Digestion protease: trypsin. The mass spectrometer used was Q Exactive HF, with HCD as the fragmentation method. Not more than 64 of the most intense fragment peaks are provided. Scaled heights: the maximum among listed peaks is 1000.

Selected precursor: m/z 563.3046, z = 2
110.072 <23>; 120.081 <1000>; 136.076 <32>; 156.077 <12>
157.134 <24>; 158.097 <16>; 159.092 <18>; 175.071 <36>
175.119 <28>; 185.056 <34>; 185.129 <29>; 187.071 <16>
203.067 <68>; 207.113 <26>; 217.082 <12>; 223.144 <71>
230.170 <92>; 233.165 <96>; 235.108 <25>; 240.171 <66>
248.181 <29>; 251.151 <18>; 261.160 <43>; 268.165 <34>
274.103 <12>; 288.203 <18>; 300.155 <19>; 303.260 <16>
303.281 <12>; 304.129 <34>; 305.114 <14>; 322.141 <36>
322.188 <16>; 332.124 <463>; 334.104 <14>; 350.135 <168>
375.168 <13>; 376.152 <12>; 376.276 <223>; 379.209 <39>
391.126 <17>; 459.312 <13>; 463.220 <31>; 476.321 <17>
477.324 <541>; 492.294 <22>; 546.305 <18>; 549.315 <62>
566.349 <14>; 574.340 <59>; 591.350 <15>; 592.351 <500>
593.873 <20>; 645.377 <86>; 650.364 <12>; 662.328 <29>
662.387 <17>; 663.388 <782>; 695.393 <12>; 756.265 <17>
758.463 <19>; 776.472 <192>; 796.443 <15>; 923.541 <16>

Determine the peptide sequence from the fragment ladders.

Precursor at m/z 563.3046 and 2+, hence neutral mass 1124.595 Da.

Take water plus a proton (19.018) as the start and read the y series from the C-terminus:
y1 376.276: +357.258 = K(+229.16)
y2 477.324: +101.048 = T
y3 592.351: +115.027 = D
y4 663.388: +71.037 = A
y5 776.472: +113.084 = L/I
y6 923.541: +147.069 = F
From: last y ion; to: whole peptide (MH+); difference: 202.06 = a gap consistent with A + M, or D + S

b ladder, read from the N-terminal end, beginning with a proton (1.007):
b2 203.067: +202.060 = a gap consistent with A + M, or D + S
b3 350.135: +147.068 = F
b4 463.220: +113.085 = L/I

Result: {202.060}FLADTK(+229.16), incomplete where a mass is shown. L stands for leucine or isoleucine, which have the same mass.

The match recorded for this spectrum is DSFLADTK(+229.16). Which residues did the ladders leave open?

DS weighs 202.059, for the gap of 202.060.
Calculated mass 1124.592 Da; observed 1124.595 Da.

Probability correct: 0.99
Labelled peaks:
- 120.081: imm(F)
- 157.134: internal LA-CO
- 175.071: a2
- 185.056: b2-H2O
- 185.129: internal LA
- 187.071: internal AD
- 203.067: b2
- 207.113: internal SF-CO
- 217.082: internal DT
- 230.170: tag ion
- 233.165: internal FL-CO
- 235.108: internal SF
- 261.160: internal FL
- 300.155: internal LAD
- 322.141: a3
- 332.124: b3-H2O
- 350.135: b3
- 376.276: y1
- 459.312: y2-H2O
- 463.220: b4
- 477.324: y2
- 574.340: y3-H2O
- 592.351: y3
- 645.377: y4-H2O
- 663.388: y4
- 758.463: y5-H2O
- 776.472: y5
- 923.541: y6